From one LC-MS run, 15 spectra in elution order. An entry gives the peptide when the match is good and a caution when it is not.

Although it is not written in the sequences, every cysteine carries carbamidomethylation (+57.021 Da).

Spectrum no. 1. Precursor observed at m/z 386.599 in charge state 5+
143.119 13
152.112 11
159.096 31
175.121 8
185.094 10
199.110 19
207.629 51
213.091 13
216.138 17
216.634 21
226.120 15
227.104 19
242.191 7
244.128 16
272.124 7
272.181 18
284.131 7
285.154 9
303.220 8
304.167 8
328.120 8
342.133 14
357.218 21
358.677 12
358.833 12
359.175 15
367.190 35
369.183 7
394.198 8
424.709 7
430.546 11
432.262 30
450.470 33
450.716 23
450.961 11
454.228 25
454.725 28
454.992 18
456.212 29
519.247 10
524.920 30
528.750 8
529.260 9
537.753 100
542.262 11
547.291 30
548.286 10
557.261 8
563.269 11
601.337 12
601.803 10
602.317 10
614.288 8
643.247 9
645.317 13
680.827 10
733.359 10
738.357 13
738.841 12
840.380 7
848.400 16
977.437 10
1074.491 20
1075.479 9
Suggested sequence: no peptide assigned

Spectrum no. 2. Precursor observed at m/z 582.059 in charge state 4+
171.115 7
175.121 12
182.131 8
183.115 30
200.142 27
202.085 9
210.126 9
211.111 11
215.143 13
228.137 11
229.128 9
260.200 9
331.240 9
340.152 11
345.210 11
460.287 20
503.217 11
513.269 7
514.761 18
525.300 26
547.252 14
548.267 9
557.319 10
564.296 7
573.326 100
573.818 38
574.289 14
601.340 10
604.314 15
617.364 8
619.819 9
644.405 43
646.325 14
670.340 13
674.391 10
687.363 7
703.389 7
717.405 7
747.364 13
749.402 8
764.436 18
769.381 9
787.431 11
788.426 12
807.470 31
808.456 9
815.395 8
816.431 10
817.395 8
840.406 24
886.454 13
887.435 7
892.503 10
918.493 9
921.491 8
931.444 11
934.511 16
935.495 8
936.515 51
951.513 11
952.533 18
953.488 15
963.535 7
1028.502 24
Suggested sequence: KTFPTVNPTTGEVIGHVAEGDR
Probability correct: 90%
Ions assigned: 175.12 y1, 229.13 b4-NH3++, 513.27 y15+++, 547.25 y5, 557.32 b5-H2O, 564.30 b11-NH3++, 619.82 y12++, 646.33 y6, 670.34 y13++, 674.39 b6, 769.38 y15++, 788.43 b7, 817.40 y16-H2O++, 840.41 y8, 935.50 y9-H2O, 953.49 y9

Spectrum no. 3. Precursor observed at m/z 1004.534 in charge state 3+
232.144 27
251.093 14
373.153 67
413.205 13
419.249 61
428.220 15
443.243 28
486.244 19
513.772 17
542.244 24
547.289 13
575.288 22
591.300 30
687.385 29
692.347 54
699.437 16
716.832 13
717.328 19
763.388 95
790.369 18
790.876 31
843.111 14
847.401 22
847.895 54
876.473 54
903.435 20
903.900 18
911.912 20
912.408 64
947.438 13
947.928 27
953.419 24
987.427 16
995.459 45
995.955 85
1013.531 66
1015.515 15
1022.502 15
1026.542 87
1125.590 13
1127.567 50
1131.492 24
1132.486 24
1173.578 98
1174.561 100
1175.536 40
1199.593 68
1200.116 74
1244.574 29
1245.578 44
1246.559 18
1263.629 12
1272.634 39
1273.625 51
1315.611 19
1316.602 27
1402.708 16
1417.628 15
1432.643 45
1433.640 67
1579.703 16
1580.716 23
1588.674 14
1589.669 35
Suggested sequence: GEWIKPGAIVIDCGINYVPDDKKPNGR
Probability correct: 90%
Ions assigned: 232.14 y2, 373.15 b3, 443.24 y4, 486.24 b4, 513.77 y9++, 699.44 y6, 1026.54 y9, 1125.59 y10, 1199.59 y22++, 1402.71 y12
Another precursor seems to contribute: LAENFCVCHLATGDMLR (2+), giving 419.25 y3, 428.22 b4, 575.29 b5, 591.30 y5, 692.35 y6, 763.39 y7, 876.47 y8, 1013.53 y9, 1272.63 y11

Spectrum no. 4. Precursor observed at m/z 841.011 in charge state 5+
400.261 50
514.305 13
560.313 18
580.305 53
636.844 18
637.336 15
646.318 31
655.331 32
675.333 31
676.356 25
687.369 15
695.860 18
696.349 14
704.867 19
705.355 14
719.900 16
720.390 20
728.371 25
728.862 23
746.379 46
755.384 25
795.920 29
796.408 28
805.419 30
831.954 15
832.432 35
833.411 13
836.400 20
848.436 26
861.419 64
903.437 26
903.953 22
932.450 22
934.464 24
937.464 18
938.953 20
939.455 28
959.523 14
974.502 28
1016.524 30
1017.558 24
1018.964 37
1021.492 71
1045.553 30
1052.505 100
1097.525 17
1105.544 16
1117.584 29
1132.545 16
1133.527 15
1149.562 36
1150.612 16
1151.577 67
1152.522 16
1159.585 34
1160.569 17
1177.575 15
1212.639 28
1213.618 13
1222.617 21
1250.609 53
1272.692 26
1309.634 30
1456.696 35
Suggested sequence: TNHIGHTGYLNTVTVSPDGSLCASGGKDGQAMLWDLNEGK
Probability correct: 90%
Ions assigned: 560.31 y5, 646.32 b12-H2O++, 655.33 b12++, 675.33 y6, 695.86 b13-H2O++, 696.35 b13-NH3++, 704.87 b13++, 746.38 b14-H2O++, 755.38 b14++, 795.92 b15-H2O++, 796.41 b15-NH3++, 848.44 b16++, 861.42 y7, 903.44 y17++, 938.95 y18++, 939.46 y18++ iso1, 974.50 y8, 1018.96 y19++, 1105.54 y9, 1309.63 b12

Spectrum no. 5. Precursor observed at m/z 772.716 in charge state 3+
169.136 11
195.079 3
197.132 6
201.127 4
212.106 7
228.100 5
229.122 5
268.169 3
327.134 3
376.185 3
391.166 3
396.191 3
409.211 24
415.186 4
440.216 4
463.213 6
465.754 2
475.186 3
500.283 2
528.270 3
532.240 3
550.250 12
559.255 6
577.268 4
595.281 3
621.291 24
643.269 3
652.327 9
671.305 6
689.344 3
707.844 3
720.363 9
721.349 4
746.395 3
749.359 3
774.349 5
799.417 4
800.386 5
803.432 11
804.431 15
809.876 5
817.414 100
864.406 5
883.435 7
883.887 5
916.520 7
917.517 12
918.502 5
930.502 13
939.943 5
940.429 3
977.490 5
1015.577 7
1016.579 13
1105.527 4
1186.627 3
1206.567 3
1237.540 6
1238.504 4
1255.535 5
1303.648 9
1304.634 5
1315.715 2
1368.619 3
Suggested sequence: DLEAAGAERSPCPEAAAPPPGPR
Probability correct: 50%
Other possibilities: FARAKEFGATECINPQDFSK, 5%
More than one sequence is compatible with the scan.
Ions assigned for the first candidate: 201.13 a2, 229.12 b2

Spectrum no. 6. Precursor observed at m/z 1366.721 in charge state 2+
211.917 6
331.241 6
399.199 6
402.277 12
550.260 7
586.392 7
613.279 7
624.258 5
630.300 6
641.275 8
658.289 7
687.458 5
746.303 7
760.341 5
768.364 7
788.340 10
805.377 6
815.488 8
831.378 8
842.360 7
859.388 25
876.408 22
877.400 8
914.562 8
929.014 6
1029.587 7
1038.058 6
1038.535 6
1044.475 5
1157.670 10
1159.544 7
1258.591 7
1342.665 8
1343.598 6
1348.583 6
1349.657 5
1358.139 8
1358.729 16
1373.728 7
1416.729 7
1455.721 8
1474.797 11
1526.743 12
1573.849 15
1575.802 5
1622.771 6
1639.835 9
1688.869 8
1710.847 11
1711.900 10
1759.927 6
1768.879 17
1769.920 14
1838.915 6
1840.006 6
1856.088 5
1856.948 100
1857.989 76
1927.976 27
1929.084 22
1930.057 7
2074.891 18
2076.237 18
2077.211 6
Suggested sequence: LGNNCVFAPADVTSEKDVQTALALAK
Probability correct: 99%
Ions assigned: 399.20 b4, 402.28 y4, 586.39 y6, 630.30 a6, 641.28 b6-NH3, 658.29 b6, 788.34 b7-NH3, 805.38 b7, 815.49 y8, 859.39 b8-NH3, 876.41 b8, 914.56 y9, 929.01 y18++, 1029.59 y10, 1038.06 y20++, 1044.48 b10, 1157.67 y11, 1258.59 b12, 1474.80 y14, 1573.85 y15, 1688.87 y16, 1759.93 y17, 1840.01 y18-NH3

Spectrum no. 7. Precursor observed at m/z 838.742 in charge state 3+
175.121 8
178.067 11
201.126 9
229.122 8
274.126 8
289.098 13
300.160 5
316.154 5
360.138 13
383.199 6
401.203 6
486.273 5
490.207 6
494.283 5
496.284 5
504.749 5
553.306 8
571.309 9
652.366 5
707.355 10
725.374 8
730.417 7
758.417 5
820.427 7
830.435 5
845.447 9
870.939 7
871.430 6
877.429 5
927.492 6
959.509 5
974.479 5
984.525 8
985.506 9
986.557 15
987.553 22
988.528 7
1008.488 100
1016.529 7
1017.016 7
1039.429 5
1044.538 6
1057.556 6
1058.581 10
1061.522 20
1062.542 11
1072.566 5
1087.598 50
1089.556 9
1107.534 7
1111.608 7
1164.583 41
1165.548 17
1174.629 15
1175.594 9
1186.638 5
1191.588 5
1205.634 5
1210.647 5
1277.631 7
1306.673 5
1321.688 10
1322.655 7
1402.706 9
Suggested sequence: CQAWDLGTNFFLSEDDVVNKR
Probability correct: 99%
Ions assigned: 175.12 y1, 289.10 b2, 360.14 b3, 730.42 y6, 845.45 y7, 870.94 y15++, 927.49 y16++, 974.48 y8, 1061.52 y9, 1174.63 y10, 1321.69 y11

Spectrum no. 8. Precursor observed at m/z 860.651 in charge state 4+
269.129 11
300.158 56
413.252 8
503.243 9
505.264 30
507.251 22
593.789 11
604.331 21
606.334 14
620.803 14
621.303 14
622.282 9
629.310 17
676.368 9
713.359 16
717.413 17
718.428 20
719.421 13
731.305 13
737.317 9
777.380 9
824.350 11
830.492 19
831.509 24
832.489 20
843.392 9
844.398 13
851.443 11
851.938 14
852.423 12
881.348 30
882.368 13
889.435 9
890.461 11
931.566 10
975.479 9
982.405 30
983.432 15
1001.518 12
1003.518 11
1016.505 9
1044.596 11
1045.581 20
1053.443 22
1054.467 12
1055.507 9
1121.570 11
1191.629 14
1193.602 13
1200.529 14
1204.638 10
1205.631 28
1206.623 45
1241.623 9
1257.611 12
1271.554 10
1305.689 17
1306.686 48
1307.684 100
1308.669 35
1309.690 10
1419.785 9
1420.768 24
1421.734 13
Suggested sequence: QSFTGHVSDINAVSFFPNGYAFATGSDDATCR
Probability correct: 60%
Ions assigned: 593.79 b11++, 629.31 b12++, 713.36 b14-H2O++, 737.32 y14-H2O++, 844.40 b8, 881.35 y8, 982.41 y9, 1053.44 y10, 1055.51 b10-NH3, 1257.61 b12, 1271.55 y12
Another precursor seems to contribute: AEVITCDVLLVCIGR (2+), giving 300.16 b3, 505.26 y4, 604.33 y5, 1001.52 b9, 1044.60 y9, 1204.64 y10, 1305.69 y11

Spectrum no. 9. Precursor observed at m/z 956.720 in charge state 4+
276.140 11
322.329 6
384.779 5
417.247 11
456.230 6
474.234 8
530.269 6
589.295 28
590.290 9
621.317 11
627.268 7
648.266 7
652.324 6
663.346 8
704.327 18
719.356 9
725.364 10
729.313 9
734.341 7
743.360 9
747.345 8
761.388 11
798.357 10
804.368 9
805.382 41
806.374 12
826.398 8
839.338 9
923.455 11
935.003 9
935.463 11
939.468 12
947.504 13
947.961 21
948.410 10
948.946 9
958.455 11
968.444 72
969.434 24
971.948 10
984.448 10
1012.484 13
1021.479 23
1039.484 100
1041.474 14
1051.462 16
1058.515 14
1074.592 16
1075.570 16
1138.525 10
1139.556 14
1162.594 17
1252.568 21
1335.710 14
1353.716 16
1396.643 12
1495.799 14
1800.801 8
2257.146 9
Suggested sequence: QFCQTVGYPCVVRPSYVLSGAAMNVAYTDGDLER
Probability correct: 90%
Ions assigned: 276.14 b2, 417.25 y3, 456.23 internal PCVV, 589.30 y5, 704.33 y6, 805.38 y7, 968.44 y8, 971.95 b16++, 1012.48 b17-H2O++, 1021.48 b17++, 1039.48 y9, 1138.53 y10, 1252.57 y11

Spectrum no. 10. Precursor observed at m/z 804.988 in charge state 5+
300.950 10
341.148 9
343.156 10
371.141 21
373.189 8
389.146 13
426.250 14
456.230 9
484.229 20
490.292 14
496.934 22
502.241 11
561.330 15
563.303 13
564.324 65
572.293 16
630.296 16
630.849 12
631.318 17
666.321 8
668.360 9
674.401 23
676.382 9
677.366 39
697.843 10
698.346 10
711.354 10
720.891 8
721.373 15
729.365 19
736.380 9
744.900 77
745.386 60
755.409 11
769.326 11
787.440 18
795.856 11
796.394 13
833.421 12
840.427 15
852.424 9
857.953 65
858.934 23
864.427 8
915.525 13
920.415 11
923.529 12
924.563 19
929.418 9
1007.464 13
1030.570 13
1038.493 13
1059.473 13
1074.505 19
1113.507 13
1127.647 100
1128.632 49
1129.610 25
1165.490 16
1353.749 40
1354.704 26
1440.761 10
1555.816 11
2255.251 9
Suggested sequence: TEFKVDSDDQWGEYSCVFLPEPMGTANIQLHGPPR
Probability correct: 90%
Ions assigned: 426.25 y4, 496.93 y14+++, 563.30 y5, 572.29 y16+++, 630.85 y12++, 676.38 y6, 736.38 y14-NH3++, 744.90 y14++, 745.39 y20+++, 769.33 b13++, 787.44 y7-NH3, 857.95 y16++, 1165.49 b10

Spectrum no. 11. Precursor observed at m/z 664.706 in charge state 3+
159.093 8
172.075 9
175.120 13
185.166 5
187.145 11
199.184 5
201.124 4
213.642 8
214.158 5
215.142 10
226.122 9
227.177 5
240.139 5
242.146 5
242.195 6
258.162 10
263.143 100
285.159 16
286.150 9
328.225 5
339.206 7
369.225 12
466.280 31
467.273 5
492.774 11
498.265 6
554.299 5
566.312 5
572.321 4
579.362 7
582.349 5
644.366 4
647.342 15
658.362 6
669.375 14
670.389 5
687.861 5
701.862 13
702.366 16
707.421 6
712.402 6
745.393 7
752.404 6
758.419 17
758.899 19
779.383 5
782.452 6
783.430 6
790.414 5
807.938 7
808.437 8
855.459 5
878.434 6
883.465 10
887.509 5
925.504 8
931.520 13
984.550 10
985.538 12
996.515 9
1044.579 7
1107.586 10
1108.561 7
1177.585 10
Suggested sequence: SVLQAAAAAAAAASMQLPPPR
Probability correct: 90%
Ions assigned: 175.12 y1, 369.23 y3, 466.28 y4, 579.36 y5, 707.42 y6, 712.40 b8, 783.43 b9, 925.50 b11, 996.52 y9

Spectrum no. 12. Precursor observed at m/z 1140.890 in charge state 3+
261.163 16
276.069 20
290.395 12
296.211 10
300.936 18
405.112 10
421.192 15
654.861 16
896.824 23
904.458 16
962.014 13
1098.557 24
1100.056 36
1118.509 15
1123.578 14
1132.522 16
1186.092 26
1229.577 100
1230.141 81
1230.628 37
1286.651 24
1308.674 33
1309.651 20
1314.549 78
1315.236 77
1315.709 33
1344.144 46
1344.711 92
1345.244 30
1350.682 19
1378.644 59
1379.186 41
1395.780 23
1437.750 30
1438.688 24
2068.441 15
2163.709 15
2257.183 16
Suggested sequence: FLCDEGAGISGDYIDRVDEPLSCSYVLTIR
Probability correct: 90%
Ions assigned: 261.16 b2, 421.19 b3, 654.86 y11++, 904.46 y15++, 1098.56 y9, 1100.06 y18++, 1186.09 y20++, 1229.58 y21++, 1308.67 y11, 1437.75 y12

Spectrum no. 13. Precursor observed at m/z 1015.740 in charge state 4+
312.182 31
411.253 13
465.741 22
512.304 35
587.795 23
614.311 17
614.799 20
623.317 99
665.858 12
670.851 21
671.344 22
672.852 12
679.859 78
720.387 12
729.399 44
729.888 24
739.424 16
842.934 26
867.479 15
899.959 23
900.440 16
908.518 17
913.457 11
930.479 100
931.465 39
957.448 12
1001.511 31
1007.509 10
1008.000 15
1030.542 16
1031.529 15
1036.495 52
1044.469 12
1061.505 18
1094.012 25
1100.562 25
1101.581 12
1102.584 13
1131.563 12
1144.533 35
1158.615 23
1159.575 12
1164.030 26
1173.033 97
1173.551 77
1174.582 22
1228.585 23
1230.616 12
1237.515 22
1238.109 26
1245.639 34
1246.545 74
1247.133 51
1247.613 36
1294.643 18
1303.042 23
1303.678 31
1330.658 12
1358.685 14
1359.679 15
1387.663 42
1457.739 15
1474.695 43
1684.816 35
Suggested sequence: DAYGNCVTVCNMENLDPLGIHTGESIVVAPSQTLNDR
Probability correct: 60%
Ions assigned: 465.74 y8++, 913.46 y8-NH3, 930.48 y8, 1001.51 y9, 1100.56 y10, 1102.58 y21++
Another precursor seems to contribute: QVFAENKDEIALVLFGTDGTDNPLSGGDQYQNITVHR (4+), giving 312.18 y2, 411.25 y3, 739.42 y6, 1061.51 b9, 1158.62 y9, 1174.58 b10, 1330.66 y11

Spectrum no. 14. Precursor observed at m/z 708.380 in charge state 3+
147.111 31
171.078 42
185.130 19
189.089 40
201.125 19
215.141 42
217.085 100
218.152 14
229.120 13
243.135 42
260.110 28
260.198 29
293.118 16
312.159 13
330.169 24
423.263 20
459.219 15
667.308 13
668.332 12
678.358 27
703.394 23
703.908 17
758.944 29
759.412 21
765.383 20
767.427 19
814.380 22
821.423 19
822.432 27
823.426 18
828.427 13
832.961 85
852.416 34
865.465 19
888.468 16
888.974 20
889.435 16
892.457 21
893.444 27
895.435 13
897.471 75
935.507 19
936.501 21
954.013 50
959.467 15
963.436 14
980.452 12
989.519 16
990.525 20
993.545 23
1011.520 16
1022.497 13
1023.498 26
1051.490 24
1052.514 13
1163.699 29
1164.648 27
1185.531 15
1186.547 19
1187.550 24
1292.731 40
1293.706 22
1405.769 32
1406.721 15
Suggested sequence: TDLEMQIEGLKEELAYLK
Probability correct: 99%
Ions assigned: 147.11 y1, 185.13 internal LA, 189.09 a2, 201.13 internal DL-CO, 215.14 internal LE-CO, 217.09 b2, 229.12 internal DL, 243.14 internal LE, 260.20 y2, 312.16 b3-H2O, 330.17 b3, 423.26 y3, 703.39 y12++, 767.43 y13++, 814.38 b7-NH3, 832.96 y14++, 865.47 y7, 888.47 y15-H2O++, 888.97 y15-NH3++, 897.47 y15++, 954.01 y16++, 993.55 y8, 1011.52 y17++, 1292.73 y11, 1405.77 y12

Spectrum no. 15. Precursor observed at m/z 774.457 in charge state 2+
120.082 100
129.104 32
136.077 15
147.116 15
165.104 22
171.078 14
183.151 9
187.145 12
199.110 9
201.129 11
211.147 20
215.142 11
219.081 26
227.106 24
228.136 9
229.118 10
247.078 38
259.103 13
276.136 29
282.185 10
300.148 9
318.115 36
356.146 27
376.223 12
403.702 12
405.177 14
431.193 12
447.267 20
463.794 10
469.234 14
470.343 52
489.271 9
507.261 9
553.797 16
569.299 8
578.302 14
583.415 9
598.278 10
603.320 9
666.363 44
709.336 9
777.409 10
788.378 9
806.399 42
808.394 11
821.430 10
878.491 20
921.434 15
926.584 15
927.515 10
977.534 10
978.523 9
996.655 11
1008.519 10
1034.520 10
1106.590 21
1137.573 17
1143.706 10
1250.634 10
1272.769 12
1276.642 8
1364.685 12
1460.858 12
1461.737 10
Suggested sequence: FQEFSNIVIPLIK
Probability correct: 90%
Ions assigned: 120.08 F immonium, 129.10 y1-H2O, 259.10 b2-NH3, 276.14 b2, 405.18 b3, 583.42 y5, 996.66 y9, 1143.71 y10, 1272.77 y11
Another precursor seems to contribute: KGPAPELQGVEVALAPEELELDPMAMTQK (4+), giving 376.22 y3, 507.26 y4, 578.30 y5, 709.34 y6, 1106.59 b11

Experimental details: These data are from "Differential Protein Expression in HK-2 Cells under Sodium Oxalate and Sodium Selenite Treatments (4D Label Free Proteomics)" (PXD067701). Material from Homo sapiens was analysed. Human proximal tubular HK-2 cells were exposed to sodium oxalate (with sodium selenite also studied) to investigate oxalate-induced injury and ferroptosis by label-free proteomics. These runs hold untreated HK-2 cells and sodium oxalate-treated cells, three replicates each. Sample details: strain: HK-2; material: cells. Proteins were cut into peptides with trypsin. The measurements used Q Exactive as the mass spectrometer and HCD for fragmentation.